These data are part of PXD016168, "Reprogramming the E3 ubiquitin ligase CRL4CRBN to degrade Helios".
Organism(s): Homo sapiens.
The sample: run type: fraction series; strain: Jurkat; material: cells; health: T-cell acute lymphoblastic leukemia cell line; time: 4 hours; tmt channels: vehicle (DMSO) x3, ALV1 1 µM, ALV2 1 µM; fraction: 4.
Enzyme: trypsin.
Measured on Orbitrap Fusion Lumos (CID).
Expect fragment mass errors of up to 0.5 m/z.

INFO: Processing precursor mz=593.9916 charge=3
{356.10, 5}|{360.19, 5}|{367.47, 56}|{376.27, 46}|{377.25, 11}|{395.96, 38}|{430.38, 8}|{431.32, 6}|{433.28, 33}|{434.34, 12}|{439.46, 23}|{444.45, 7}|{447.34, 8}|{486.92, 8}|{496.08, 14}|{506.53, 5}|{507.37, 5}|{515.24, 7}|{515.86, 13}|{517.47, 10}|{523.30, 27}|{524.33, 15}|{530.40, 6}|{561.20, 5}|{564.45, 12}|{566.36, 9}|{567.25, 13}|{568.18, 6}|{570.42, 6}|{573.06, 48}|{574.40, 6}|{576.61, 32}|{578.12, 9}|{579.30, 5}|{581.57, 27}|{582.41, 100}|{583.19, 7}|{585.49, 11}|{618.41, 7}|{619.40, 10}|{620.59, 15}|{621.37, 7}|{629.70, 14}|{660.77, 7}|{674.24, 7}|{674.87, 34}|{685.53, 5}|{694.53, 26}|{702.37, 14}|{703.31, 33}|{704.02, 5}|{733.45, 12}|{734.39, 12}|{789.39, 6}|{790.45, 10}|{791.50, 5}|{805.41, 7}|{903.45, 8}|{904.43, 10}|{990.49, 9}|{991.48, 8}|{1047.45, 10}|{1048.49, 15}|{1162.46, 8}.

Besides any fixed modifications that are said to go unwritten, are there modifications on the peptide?
Yes, namely a TMT 6/10/11-plex tag on the N-terminus, oxidation on M11 and a TMT 6/10/11-plex tag on K12.

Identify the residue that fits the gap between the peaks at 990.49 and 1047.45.
They sit 56.96 apart, and that matches glycine (G) (residue mass 57.02).

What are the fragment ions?
y1 +K(tmt) 376.27 | y2 +M(ox) 523.30 | y4 +PL 733.45 | y4++ 367.47 | y5 +G 790.45 | y5++ 395.96 | y6++ +S 439.46 | b4 702.37 | b5 +S 789.39 | b6 +N 903.45 | b7 +S 990.49 | b8 +G 1047.45 | b9++ +P 573.06 | b10++ +L 629.70 | b11++ +M(ox) 703.31 | y3-H2O 618.41 | y3-NH3 619.40 | y6-H2O++ 430.38 | b7-H2O++ 486.92 | b8-H2O++ 515.24 | b7++ or y7++ 496.08 | y1 iso1 377.25 | y5 iso1 791.50

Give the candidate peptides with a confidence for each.
(tmt)-TLEESNSGPLM(ox)K(tmt), high